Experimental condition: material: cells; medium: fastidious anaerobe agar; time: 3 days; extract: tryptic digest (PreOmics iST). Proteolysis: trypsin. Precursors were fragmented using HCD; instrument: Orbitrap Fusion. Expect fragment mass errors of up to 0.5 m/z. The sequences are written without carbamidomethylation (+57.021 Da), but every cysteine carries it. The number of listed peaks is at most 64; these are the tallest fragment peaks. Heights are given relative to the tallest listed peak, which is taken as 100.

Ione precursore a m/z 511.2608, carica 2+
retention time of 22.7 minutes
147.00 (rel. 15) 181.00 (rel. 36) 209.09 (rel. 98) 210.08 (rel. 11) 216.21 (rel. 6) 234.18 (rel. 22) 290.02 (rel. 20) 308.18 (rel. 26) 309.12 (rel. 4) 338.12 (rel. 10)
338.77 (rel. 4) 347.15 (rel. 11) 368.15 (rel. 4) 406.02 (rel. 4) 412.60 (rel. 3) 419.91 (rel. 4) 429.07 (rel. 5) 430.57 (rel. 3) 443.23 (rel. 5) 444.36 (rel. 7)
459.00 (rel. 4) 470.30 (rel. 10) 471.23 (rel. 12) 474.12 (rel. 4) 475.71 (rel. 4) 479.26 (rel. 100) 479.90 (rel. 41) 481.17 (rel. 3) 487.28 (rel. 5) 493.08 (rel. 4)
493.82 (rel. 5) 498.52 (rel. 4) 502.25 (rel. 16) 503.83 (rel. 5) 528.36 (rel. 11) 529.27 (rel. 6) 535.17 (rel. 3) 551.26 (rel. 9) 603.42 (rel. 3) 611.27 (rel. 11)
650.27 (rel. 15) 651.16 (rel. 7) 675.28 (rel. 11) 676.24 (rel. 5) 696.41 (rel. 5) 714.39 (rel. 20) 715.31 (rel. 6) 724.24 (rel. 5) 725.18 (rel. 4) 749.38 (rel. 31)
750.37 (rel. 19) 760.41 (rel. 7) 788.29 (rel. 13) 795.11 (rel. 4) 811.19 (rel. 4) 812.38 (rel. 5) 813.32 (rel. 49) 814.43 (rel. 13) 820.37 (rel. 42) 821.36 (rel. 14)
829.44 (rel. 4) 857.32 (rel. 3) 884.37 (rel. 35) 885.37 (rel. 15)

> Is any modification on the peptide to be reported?
Yes, it carries oxidation on M6.

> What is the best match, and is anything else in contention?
{"HAVYGM(+15.99)LSK": "99%"}

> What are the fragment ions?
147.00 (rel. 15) [y1+] 181.00 (rel. 36) [a2+] 209.09 (rel. 98) [b2+] 210.08 (rel. 11) [unknown] 216.21 (rel. 6) [y2-H2O+] 234.18 (rel. 22) [y2+] 290.02 (rel. 20) [b3-H2O+] 308.18 (rel. 26) [b3+] 309.12 (rel. 4) [unknown] 338.12 (rel. 10) [b6++]
338.77 (rel. 4) [unknown] 347.15 (rel. 11) [y3+] 368.15 (rel. 4) [unknown] 406.02 (rel. 4) [unknown] 412.60 (rel. 3) [unknown] 419.91 (rel. 4) [unknown] 429.07 (rel. 5) [unknown] 430.57 (rel. 3) [unknown] 443.23 (rel. 5) [unknown] 444.36 (rel. 7) [unknown]
459.00 (rel. 4) [unknown] 470.30 (rel. 10) [unknown] 471.23 (rel. 12) [b4+] 474.12 (rel. 4) [unknown] 475.71 (rel. 4) [unknown] 479.26 (rel. 100) [unknown] 479.90 (rel. 41) [unknown] 481.17 (rel. 3) [unknown] 487.28 (rel. 5) [unknown] 493.08 (rel. 4) [unknown]
493.82 (rel. 5) [unknown] 498.52 (rel. 4) [unknown] 502.25 (rel. 16) [precursor-H2O++] 503.83 (rel. 5) [unknown] 528.36 (rel. 11) [b5+] 529.27 (rel. 6) [unknown] 535.17 (rel. 3) [unknown] 551.26 (rel. 9) [y5+] 603.42 (rel. 3) [unknown] 611.27 (rel. 11) [unknown]
650.27 (rel. 15) [unknown] 651.16 (rel. 7) [unknown] 675.28 (rel. 11) [b6+] 676.24 (rel. 5) [b6+ isotope] 696.41 (rel. 5) [y6-H2O+] 714.39 (rel. 20) [y6+] 715.31 (rel. 6) [y6+ isotope] 724.24 (rel. 5) [unknown] 725.18 (rel. 4) [unknown] 749.38 (rel. 31) [unknown]
750.37 (rel. 19) [unknown] 760.41 (rel. 7) [a7+] 788.29 (rel. 13) [b7+] 795.11 (rel. 4) [unknown] 811.19 (rel. 4) [unknown] 812.38 (rel. 5) [unknown] 813.32 (rel. 49) [y7+] 814.43 (rel. 13) [y7+ isotope] 820.37 (rel. 42) [unknown] 821.36 (rel. 14) [unknown]
829.44 (rel. 4) [unknown] 857.32 (rel. 3) [b8-H2O+] 884.37 (rel. 35) [y8+] 885.37 (rel. 15) [y8+ isotope]

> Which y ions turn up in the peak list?
y1, y2, y3, y5, y6, y7 and y8.

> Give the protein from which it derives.
Large ribosomal subunit protein uL13 (rplM, D6GR79), residues 103 to 111.

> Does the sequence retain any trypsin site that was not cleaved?
None present.